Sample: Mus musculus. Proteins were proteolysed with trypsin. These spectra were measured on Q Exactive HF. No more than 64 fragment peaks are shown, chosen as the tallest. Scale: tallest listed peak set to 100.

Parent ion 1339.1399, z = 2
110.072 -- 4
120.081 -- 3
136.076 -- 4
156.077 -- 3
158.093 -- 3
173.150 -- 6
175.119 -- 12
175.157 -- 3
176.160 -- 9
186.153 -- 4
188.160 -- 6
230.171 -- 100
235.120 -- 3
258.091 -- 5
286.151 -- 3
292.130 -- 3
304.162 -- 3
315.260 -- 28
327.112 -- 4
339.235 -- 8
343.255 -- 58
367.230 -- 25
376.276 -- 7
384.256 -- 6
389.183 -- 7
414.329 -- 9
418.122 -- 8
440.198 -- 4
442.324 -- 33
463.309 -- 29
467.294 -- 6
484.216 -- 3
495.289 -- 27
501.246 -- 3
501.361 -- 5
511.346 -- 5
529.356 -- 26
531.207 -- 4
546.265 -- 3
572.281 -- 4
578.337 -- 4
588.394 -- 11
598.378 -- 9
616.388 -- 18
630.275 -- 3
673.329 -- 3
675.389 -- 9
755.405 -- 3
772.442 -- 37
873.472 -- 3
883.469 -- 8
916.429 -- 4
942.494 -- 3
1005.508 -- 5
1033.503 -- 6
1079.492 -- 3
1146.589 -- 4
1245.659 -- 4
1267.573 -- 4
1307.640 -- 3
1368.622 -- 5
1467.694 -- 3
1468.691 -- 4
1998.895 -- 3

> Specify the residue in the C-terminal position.
Arginine, i.e. R.

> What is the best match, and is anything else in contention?
1. [+229.1629]-LVSSPC[+57.0215]C[+57.0215]IVTSTYGWTANM[+15.9949]ER, probability 0.99

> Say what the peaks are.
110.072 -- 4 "n/a"
120.081 -- 3 "n/a"
136.076 -- 4 "immonium Y"
156.077 -- 3 "n/a"
158.093 -- 3 "y1-NH3+"
173.150 -- 6 "n/a"
175.119 -- 12 "y1+"
175.157 -- 3 "n/a"
176.160 -- 9 "n/a"
186.153 -- 4 "n/a"
188.160 -- 6 "n/a"
230.171 -- 100 "whole tag"
235.120 -- 3 "n/a"
258.091 -- 5 "n/a"
286.151 -- 3 "y2-H2O+"
292.130 -- 3 "n/a"
304.162 -- 3 "y2+"
315.260 -- 28 "a1+"
327.112 -- 4 "n/a"
339.235 -- 8 "n/a"
343.255 -- 58 "b1+"
367.230 -- 25 "n/a"
376.276 -- 7 "n/a"
384.256 -- 6 "n/a"
389.183 -- 7 "n/a"
414.329 -- 9 "a2+"
418.122 -- 8 "int. PC[+57.0215]C[+57.0215]"
440.198 -- 4 "n/a"
442.324 -- 33 "b2+"
463.309 -- 29 "n/a"
467.294 -- 6 "n/a"
484.216 -- 3 "n/a"
495.289 -- 27 "n/a"
501.246 -- 3 "y4-CH4SO+"
501.361 -- 5 "a3+"
511.346 -- 5 "b3-H2O+"
529.356 -- 26 "b3+"
531.207 -- 4 "int. PC[+57.0215]C[+57.0215]I"
546.265 -- 3 "n/a"
572.281 -- 4 "y5-CH4SO+"
578.337 -- 4 "n/a"
588.394 -- 11 "a4+"
598.378 -- 9 "b4-H2O+"
616.388 -- 18 "b4+"
630.275 -- 3 "int. PC[+57.0215]C[+57.0215]IV"
673.329 -- 3 "y6-CH4SO+"
675.389 -- 9 "n/a"
755.405 -- 3 "n/a"
772.442 -- 37 "n/a"
873.472 -- 3 "b6+"
883.469 -- 8 "n/a"
916.429 -- 4 "y8-CH4SO+"
942.494 -- 3 "n/a"
1005.508 -- 5 "a7+"
1033.503 -- 6 "b7+"
1079.492 -- 3 "y9-CH4SO+"
1146.589 -- 4 "b8+"
1245.659 -- 4 "b9+"
1267.573 -- 4 "y11-CH4SO+"
1307.640 -- 3 "n/a"
1368.622 -- 5 "y12-CH4SO+"
1467.694 -- 3 "y13-CH4SO+"
1468.691 -- 4 "y13-CH4SO+ iso1"
1998.895 -- 3 "n/a"
Apparently also in the isolation window: [+229.1629]-HQPYQLNASLFTFQPPDSK[+229.1629]/2 at m/z 1338.72, with y1+ 376.276, y2+ 463.309, b2+ 495.289, y3+ 578.337, y4+ 675.389, b4+ 755.405, y5+ 772.442, b5+ 883.469